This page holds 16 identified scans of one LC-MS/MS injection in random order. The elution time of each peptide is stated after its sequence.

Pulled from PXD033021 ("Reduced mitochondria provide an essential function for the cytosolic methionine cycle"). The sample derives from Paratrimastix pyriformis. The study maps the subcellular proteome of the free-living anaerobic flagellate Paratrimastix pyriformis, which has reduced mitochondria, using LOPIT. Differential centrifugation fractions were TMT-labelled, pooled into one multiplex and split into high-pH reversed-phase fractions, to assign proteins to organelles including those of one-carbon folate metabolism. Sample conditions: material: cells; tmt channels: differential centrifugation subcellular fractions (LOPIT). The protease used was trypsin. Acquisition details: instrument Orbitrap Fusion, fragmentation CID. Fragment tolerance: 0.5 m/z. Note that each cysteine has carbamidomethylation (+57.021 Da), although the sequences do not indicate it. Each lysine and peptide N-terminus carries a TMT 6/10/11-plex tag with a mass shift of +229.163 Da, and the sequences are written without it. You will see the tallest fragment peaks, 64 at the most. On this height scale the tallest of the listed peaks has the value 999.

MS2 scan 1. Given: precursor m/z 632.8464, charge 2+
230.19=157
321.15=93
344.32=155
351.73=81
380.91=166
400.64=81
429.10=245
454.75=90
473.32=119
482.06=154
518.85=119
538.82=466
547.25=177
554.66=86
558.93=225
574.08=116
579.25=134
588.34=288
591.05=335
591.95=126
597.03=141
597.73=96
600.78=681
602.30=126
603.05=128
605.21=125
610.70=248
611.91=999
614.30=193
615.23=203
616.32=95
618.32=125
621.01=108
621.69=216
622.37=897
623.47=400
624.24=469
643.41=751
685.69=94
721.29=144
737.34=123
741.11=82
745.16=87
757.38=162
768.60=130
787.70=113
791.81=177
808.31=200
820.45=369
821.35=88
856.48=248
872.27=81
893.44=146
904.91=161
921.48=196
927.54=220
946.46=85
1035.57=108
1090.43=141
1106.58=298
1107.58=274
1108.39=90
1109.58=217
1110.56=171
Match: NIADNVAYR
Estimated probability: 99%
Peak identities:
* 321.15 = y2-NH3
* 344.32 = b1
* 622.37 = y5
* 623.47 = y5 13C
* 624.24 = parent-H2O^2+
* 643.41 = b4
* 737.34 = y6
* 757.38 = b5
* 808.31 = y7
* 856.48 = b6
* 921.48 = y8
* 927.54 = b7
Recorded at 66.6 min

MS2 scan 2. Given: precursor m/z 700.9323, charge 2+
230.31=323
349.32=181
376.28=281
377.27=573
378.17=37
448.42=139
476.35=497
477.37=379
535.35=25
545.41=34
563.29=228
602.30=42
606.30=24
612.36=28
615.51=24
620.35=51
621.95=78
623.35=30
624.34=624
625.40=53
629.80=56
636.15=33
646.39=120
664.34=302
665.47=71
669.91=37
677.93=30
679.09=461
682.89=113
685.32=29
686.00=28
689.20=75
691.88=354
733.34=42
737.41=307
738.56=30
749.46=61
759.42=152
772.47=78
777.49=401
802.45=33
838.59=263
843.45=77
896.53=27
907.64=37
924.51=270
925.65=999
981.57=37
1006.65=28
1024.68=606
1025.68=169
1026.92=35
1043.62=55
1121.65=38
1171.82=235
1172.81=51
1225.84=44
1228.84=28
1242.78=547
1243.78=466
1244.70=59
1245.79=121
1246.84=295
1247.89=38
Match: FVSTLFTK
Estimated probability: 99%
Peak identities:
* 349.32 = a1
* 376.28 = y1
* 377.27 = b1
* 378.17 = b1 13C
* 448.42 = a2
* 476.35 = b2
* 477.37 = y2
* 535.35 = a3
* 545.41 = b3-H2O
* 563.29 = b3
* 624.34 = y3
* 625.40 = y3 13C
* 646.39 = b4-H2O
* 664.34 = b4
* 665.47 = b4 13C
* 691.88 = parent-H2O^2+
* 737.41 = y4
* 738.56 = y4 13C
* 749.46 = a5
* 759.42 = b5-H2O
* 777.49 = b5
* 838.59 = y5
* 896.53 = a6
* 907.64 = y6-H2O
* 924.51 = b6
* 925.65 = y6
* 1006.65 = y7-H2O
* 1024.68 = y7
Recorded at 122.3 min

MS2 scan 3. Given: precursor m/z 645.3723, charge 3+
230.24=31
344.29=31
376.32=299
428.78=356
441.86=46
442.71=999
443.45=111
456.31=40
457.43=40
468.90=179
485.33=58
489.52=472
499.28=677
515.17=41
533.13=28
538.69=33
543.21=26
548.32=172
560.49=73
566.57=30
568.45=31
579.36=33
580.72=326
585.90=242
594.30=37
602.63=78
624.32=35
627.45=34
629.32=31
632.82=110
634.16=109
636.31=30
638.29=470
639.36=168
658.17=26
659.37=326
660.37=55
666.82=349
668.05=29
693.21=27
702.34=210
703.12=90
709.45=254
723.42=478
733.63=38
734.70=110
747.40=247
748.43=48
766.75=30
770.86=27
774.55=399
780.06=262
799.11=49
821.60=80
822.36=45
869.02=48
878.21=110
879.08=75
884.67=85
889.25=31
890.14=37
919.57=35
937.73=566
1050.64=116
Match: MICLHLYDGLLK
Estimated probability: 99%
Peak identities:
* 376.32 = y1
* 442.71 = b5^2+
* 456.31 = b2-H2O
* 489.52 = y2
* 499.28 = b6^2+
* 580.72 = b7^2+
* 594.30 = y8^2+
* 602.63 = y3
* 638.29 = b8^2+
* 659.37 = y4
* 660.37 = y4 13C
* 666.82 = b9^2+
* 723.42 = b10^2+
* 747.40 = b4
* 748.43 = b4 13C
* 774.55 = y5
* 780.06 = b11^2+
* 919.57 = y6-H2O
* 937.73 = y6
* 1050.64 = y7
Recorded at 128.7 min

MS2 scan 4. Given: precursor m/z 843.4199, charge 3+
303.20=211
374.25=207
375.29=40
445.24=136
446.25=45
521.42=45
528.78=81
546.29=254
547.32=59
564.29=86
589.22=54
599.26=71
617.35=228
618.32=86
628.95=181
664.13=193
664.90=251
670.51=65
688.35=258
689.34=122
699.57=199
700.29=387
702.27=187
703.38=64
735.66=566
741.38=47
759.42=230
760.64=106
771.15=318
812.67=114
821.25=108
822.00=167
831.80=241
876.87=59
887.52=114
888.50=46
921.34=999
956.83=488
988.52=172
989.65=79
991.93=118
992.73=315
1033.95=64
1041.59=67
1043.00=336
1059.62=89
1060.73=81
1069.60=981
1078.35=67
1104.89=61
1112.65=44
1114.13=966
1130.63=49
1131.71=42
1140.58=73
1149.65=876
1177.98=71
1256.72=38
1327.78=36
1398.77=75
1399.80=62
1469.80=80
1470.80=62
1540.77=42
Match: DEDLPQEAEAAAATQAAATAAAGR
Estimated probability: 99%
Peak identities:
* 303.20 = y3
* 374.25 = y4
* 375.29 = y4 13C
* 445.24 = y5
* 521.42 = y12-H2O^2+
* 528.78 = b7^2+
* 546.29 = y6
* 547.32 = y6 13C
* 564.29 = b8^2+
* 589.22 = b3
* 599.26 = y7-H2O
* 617.35 = y7
* 618.32 = y7 13C
* 628.95 = b9^2+
* 670.51 = y8-H2O
* 688.35 = y8
* 689.34 = y8 13C
* 702.27 = b4
* 703.38 = b4 13C
* 735.66 = b12^2+
* 741.38 = y9-H2O
* 759.42 = y9
* 771.15 = b13^2+
* 812.67 = b14-H2O^2+
* 821.25 = b14^2+
* 887.52 = y10
* 888.50 = y10 13C
* 921.34 = b16^2+
* 956.83 = b17^2+
* 988.52 = y11
* 989.65 = y11 13C
* 991.93 = b18^2+
* 1041.59 = y12-H2O
* 1043.00 = b19^2+
* 1059.62 = y12
* 1112.65 = y13-H2O
* 1130.63 = y13
* 1131.71 = y13 13C
* 1256.72 = b9
* 1327.78 = b10
* 1398.77 = b11
* 1399.80 = b11 13C
* 1469.80 = b12
* 1470.80 = b12 13C
* 1540.77 = b13
Recorded at 114.2 min

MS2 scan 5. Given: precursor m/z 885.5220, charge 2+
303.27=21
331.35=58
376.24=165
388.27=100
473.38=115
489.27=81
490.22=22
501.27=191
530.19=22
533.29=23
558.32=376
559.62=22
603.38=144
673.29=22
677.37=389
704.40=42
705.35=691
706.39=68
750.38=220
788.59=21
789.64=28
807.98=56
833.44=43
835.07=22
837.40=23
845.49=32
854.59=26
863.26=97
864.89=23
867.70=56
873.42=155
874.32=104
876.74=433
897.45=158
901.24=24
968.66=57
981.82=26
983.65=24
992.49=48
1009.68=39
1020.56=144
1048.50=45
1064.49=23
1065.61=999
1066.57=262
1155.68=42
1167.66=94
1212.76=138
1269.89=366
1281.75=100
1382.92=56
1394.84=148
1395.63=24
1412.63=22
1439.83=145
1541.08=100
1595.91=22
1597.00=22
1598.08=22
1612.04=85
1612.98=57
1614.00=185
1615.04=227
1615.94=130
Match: TGLGFPAFFNLK
Estimated probability: 99%
Peak identities:
* 303.27 = a1
* 331.35 = b1
* 376.24 = y1
* 388.27 = b2
* 473.38 = a3
* 489.27 = y2
* 490.22 = y2 13C
* 501.27 = b3
* 533.29 = y7^2+
* 558.32 = b4
* 603.38 = y3
* 677.37 = a5
* 705.35 = b5
* 706.39 = b5 13C
* 750.38 = y4
* 845.49 = a7
* 873.42 = b7
* 874.32 = b7 13C
* 876.74 = parent-H2O^2+
* 897.45 = y5
* 968.66 = y6
* 992.49 = a8
* 1020.56 = b8
* 1048.50 = y7-NH3
* 1065.61 = y7
* 1066.57 = y7 13C
* 1167.66 = b9
* 1212.76 = y8
* 1269.89 = y9
* 1281.75 = b10
* 1382.92 = y10
* 1394.84 = b11
* 1439.83 = y11
Recorded at 151.2 min

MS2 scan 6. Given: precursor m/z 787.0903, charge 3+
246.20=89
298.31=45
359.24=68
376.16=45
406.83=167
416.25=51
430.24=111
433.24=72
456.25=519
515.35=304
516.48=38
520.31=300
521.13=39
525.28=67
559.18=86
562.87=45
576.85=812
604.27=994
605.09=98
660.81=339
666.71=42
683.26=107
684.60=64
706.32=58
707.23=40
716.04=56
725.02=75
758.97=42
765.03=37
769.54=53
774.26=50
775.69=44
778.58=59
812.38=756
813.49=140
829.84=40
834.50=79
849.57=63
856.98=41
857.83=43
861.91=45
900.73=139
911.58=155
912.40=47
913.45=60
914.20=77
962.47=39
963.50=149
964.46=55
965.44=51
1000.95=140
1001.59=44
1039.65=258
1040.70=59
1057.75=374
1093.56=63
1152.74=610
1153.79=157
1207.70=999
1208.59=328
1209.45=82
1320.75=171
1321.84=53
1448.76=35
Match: ADVPAEVQLPFEQFEAIAR
Estimated probability: 99%
Peak identities:
* 246.20 = y2
* 359.24 = y3
* 406.83 = b6^2+
* 416.25 = b2
* 430.24 = y4
* 456.25 = b7^2+
* 515.35 = b3
* 516.48 = b3 13C
* 520.31 = b8^2+
* 559.18 = y5
* 576.85 = b9^2+
* 604.27 = y10^2+
* 660.81 = y11^2+
* 706.32 = y6
* 716.04 = y12-H2O^2+
* 725.02 = y12^2+
* 812.38 = b6
* 813.49 = b6 13C
* 834.50 = y7
* 900.73 = b14^2+
* 911.58 = b7
* 912.40 = b7 13C
* 963.50 = y8
* 964.46 = y8 13C
* 1000.95 = b16^2+
* 1039.65 = b8
* 1040.70 = b8 13C
* 1057.75 = b17^2+
* 1152.74 = b9
* 1153.79 = b9 13C
* 1207.70 = y10
* 1208.59 = y10 13C
* 1320.75 = y11
* 1321.84 = y11 13C
* 1448.76 = y12
Recorded at 155.6 min

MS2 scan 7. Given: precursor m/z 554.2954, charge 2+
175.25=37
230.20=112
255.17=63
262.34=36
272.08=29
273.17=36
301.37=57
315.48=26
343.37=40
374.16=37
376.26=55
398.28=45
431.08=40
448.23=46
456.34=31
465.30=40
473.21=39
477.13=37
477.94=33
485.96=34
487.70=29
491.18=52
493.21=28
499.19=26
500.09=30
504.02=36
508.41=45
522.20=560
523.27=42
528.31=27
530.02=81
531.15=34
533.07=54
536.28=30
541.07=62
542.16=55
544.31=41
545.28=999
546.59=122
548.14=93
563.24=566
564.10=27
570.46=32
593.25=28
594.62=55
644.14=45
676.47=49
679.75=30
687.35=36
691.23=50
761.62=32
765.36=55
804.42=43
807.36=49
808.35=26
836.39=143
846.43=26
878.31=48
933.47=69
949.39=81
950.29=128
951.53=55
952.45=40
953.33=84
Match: AFDLCPR
Estimated probability: 95%
Peak identities:
* 175.25 = y1
* 255.17 = y2-NH3
* 272.08 = y2
* 448.23 = b2
* 528.31 = y4-NH3
* 563.24 = b3
* 564.10 = b3 13C
* 676.47 = b4
* 807.36 = y6
* 808.35 = y6 13C
* 836.39 = b5
* 933.47 = b6
Recorded at 82.7 min

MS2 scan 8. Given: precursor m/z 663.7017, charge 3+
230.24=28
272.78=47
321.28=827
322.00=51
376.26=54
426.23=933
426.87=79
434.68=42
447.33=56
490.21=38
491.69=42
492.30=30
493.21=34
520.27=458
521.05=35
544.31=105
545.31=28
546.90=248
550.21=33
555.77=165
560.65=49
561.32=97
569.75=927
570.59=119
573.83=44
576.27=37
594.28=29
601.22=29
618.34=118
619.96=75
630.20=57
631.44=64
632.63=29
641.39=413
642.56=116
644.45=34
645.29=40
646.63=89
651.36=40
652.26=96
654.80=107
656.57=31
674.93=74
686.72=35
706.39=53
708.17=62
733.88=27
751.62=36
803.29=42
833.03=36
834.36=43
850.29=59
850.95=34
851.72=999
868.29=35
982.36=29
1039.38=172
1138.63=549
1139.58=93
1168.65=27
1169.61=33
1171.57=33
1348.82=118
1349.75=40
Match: YTDCVNGVPLPPAK
Estimated probability: 99%
Peak identities:
* 272.78 = y3^2+
* 321.28 = y4^2+
* 376.26 = y1
* 426.23 = y6^2+
* 447.33 = y2
* 520.27 = b7^2+
* 544.31 = y3
* 545.31 = y3 13C
* 569.75 = b8^2+
* 618.34 = b9^2+
* 641.39 = y4
* 642.56 = y4 13C
* 674.93 = b10^2+
* 851.72 = y6
* 868.29 = b5
* 982.36 = b6
* 1039.38 = b7
* 1138.63 = b8
* 1139.58 = b8 13C
* 1348.82 = b10
* 1349.75 = b10 13C
Recorded at 104.2 min

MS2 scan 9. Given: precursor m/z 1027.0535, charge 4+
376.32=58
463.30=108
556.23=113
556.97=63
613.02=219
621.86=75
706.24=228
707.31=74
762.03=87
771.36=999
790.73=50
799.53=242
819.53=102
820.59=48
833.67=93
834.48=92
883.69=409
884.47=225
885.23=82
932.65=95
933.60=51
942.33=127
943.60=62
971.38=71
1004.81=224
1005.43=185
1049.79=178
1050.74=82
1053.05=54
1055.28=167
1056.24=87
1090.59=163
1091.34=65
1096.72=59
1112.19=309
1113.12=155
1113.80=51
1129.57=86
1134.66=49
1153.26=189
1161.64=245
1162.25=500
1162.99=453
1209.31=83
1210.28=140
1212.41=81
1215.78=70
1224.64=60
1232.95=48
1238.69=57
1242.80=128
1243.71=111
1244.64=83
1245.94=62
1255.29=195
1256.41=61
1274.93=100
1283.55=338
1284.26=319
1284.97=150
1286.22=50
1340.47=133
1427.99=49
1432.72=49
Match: SPLDELSGTIGQIGSVVNTPFVQQYGQQLINESK
Estimated probability: 99%
Peak identities:
* 376.32 = y1
* 463.30 = y2
* 706.24 = y4
* 707.31 = y4 13C
* 771.36 = b5
* 799.53 = b14^2+
* 819.53 = y5
* 820.59 = y5 13C
* 932.65 = y6
* 933.60 = y6 13C
* 942.33 = b17^2+
* 971.38 = b7
* 1004.81 = y15^2+
* 1049.79 = b19^2+
* 1055.28 = y16^2+
* 1112.19 = y17^2+
* 1129.57 = b9
* 1161.64 = y18^2+
* 1162.99 = b21-H2O^2+
* 1212.41 = b22-H2O^2+
* 1224.64 = b10-H2O
* 1242.80 = b10
* 1243.71 = b10 13C
* 1283.55 = y21^2+
* 1284.97 = b23^2+
* 1432.72 = y24^2+
Recorded at 184.8 min

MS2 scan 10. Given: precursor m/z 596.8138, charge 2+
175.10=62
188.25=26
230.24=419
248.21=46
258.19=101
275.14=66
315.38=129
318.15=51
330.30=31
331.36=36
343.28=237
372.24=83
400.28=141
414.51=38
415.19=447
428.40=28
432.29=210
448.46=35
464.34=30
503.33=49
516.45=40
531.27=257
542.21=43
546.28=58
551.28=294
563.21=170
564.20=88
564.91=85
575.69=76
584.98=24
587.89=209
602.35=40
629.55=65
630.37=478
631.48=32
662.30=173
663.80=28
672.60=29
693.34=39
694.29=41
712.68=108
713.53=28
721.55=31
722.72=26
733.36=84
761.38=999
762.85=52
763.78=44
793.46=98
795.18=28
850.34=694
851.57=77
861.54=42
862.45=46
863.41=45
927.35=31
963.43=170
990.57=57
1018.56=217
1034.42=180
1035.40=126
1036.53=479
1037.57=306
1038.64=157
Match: LGMVMPCR
Estimated probability: 99%
Peak identities:
* 175.10 = y1
* 315.38 = a1
* 318.15 = y2-NH3
* 343.28 = b1
* 372.24 = a2
* 400.28 = b2
* 415.19 = y3-NH3
* 432.29 = y3
* 503.33 = a3
* 531.27 = b3
* 546.28 = y4-NH3
* 563.21 = y4
* 587.89 = parent-H2O^2+
* 602.35 = a4
* 630.37 = b4
* 631.48 = b4 13C
* 662.30 = y5
* 761.38 = b5
* 793.46 = y6
* 850.34 = y7
* 1018.56 = b7
Recorded at 92.0 min

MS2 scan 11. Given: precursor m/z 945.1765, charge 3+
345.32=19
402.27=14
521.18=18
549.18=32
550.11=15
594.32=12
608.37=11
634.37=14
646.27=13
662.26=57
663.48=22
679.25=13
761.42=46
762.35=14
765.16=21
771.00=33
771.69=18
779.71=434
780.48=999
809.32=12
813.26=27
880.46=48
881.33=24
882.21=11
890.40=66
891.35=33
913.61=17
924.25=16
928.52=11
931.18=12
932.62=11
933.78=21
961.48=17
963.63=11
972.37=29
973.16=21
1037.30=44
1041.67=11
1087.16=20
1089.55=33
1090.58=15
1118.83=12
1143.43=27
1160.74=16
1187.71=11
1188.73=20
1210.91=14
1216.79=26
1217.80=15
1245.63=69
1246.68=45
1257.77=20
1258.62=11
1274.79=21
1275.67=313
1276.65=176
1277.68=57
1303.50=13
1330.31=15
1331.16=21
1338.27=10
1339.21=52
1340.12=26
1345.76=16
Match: DGFLVEAQADPVASPARPGQLAAPAR
Estimated probability: 99%
Peak identities:
* 549.18 = b3
* 550.11 = b3 13C
* 662.26 = b4
* 761.42 = b5
* 762.35 = b5 13C
* 771.00 = y16-H2O^2+
* 779.71 = y16^2+
* 880.46 = y9
* 881.33 = y9 13C
* 890.40 = b6
* 891.35 = b6 13C
* 972.37 = y20^2+
* 1037.30 = y21^2+
* 1216.79 = y24^2+
* 1275.67 = b10
* 1276.65 = b10 13C
Recorded at 104.6 min

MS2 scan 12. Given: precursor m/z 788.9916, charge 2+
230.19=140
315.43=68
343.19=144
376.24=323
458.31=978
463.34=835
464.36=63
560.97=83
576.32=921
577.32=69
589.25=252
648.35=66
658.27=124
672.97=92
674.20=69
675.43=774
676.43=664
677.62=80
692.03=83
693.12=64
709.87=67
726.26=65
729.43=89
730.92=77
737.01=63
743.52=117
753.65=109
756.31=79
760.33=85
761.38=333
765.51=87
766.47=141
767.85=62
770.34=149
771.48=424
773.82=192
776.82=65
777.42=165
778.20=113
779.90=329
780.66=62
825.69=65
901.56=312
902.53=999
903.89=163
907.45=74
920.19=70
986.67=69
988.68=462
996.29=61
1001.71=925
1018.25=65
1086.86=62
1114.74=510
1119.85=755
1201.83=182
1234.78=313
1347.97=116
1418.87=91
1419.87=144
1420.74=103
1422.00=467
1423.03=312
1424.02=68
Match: LDMSLLVISK
Estimated probability: 99%
Peak identities:
* 315.43 = a1
* 343.19 = b1
* 376.24 = y1
* 458.31 = b2
* 463.34 = y2
* 464.36 = y2 13C
* 576.32 = y3
* 577.32 = y3 13C
* 589.25 = b3
* 648.35 = a4
* 658.27 = b4-H2O
* 675.43 = y4
* 771.48 = b5-H2O or y5-NH3
* 779.90 = parent-H2O^2+
* 901.56 = y6
* 902.53 = b6
* 988.68 = y7
* 1001.71 = b7
* 1086.86 = a8
* 1114.74 = b8
* 1119.85 = y8
* 1201.83 = b9
* 1234.78 = y9
Recorded at 146.2 min

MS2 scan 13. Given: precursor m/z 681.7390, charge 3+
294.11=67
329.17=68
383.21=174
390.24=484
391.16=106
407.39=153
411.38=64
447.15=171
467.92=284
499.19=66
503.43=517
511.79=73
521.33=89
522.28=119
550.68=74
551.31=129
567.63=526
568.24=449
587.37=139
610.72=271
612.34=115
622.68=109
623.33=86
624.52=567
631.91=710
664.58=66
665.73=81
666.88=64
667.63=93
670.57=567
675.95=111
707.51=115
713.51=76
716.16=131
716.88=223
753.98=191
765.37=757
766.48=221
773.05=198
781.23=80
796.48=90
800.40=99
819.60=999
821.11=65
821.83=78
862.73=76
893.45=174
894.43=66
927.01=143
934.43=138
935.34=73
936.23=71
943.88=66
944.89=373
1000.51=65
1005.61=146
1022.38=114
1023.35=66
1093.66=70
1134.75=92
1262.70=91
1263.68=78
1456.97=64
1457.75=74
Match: KPETEGFIAIINPR
Estimated probability: 99%
Peak identities:
* 407.39 = b3^2+
* 499.19 = y4
* 522.28 = b5^2+
* 551.31 = b6^2+
* 587.37 = b1
* 612.34 = y5
* 624.52 = b7^2+
* 675.95 = parent-H2O^3+
* 707.51 = b9-H2O^2+
* 716.88 = b9^2+
* 773.05 = b10^2+
* 796.48 = y7
* 1000.51 = y9
* 1456.97 = y13
Recorded at 106.0 min

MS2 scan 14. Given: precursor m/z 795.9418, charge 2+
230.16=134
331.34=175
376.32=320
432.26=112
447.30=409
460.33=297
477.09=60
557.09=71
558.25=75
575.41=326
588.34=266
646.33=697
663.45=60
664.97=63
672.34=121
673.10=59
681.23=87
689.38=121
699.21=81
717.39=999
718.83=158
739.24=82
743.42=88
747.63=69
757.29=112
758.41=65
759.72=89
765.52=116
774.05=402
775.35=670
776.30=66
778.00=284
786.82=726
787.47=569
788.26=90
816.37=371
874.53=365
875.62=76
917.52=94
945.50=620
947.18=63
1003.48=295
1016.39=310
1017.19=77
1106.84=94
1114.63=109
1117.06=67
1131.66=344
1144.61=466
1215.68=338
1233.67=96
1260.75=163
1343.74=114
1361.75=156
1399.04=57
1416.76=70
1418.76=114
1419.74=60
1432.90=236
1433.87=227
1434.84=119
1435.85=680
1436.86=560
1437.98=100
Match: TEQEVEAQAK
Estimated probability: 99%
Peak identities:
* 331.34 = b1
* 376.32 = y1
* 432.26 = a2
* 447.30 = y2
* 460.33 = b2
* 575.41 = y3
* 588.34 = b3
* 646.33 = y4
* 689.38 = a4
* 717.39 = b4
* 775.35 = y5
* 776.30 = y5 13C
* 786.82 = parent-H2O^2+
* 816.37 = b5
* 874.53 = y6
* 875.62 = y6 13C
* 917.52 = a6
* 945.50 = b6
* 1003.48 = y7
* 1016.39 = b7
* 1114.63 = y8-NH3
* 1131.66 = y8
* 1144.61 = b8
* 1215.68 = b9
* 1260.75 = y9
Recorded at 57.9 min

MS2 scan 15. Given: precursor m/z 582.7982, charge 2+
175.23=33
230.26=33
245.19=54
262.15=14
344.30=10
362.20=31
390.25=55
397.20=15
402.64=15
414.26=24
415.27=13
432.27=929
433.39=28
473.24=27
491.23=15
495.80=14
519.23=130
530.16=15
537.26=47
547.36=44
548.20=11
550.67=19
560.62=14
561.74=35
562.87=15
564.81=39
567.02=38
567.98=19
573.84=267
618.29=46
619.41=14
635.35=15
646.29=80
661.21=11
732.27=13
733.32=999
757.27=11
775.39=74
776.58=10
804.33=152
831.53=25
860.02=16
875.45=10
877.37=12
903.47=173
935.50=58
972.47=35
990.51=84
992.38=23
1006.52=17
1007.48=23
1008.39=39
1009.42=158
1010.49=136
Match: CEVDAVSR
Estimated probability: 99%
Peak identities:
* 175.23 = y1
* 245.19 = y2-NH3
* 262.15 = y2
* 362.20 = a1
* 390.25 = b1
* 414.26 = y4-H2O
* 432.27 = y4
* 433.39 = y4 13C
* 519.23 = b2
* 547.36 = y5
* 548.20 = y5 13C
* 573.84 = parent-H2O^2+
* 618.29 = b3
* 619.41 = b3 13C
* 646.29 = y6
* 733.32 = b4
* 775.39 = y7
* 776.58 = y7 13C
* 804.33 = b5
* 903.47 = b6
* 972.47 = b7-H2O
* 990.51 = b7
Recorded at 47.9 min

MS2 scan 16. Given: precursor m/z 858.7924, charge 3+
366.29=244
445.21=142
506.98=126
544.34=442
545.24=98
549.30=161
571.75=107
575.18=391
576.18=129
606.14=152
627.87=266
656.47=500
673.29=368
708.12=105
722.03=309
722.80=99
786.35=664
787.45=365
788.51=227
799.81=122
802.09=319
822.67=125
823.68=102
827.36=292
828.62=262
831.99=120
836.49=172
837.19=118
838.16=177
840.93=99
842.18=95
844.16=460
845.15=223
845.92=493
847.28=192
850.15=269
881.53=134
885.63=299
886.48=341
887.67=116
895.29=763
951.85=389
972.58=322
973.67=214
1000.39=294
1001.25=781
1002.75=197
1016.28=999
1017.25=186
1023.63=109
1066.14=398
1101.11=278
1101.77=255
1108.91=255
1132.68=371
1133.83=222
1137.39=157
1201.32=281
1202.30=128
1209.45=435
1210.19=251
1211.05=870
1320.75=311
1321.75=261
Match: ETDRLPVTIGMCSVLEVAAQR
Estimated probability: 99%
Peak identities:
* 366.29 = b4^2+
* 445.21 = y4
* 544.34 = y5
* 545.24 = y5 13C
* 575.18 = b3
* 576.18 = b3 13C
* 627.87 = b9^2+
* 656.47 = b10^2+
* 673.29 = y6
* 722.03 = b11^2+
* 786.35 = y7
* 787.45 = y7 13C
* 802.09 = b12^2+
* 836.49 = b13-H2O^2+
* 845.92 = b13^2+
* 885.63 = y8
* 895.29 = b14^2+
* 951.85 = b15^2+
* 972.58 = y9
* 973.67 = y9 13C
* 1016.28 = b16^2+
* 1023.63 = b7-NH3
* 1101.11 = b18^2+
* 1108.91 = y20^2+
* 1132.68 = y10
* 1133.83 = y10 13C
* 1320.75 = y12
* 1321.75 = y12 13C
Recorded at 130.3 min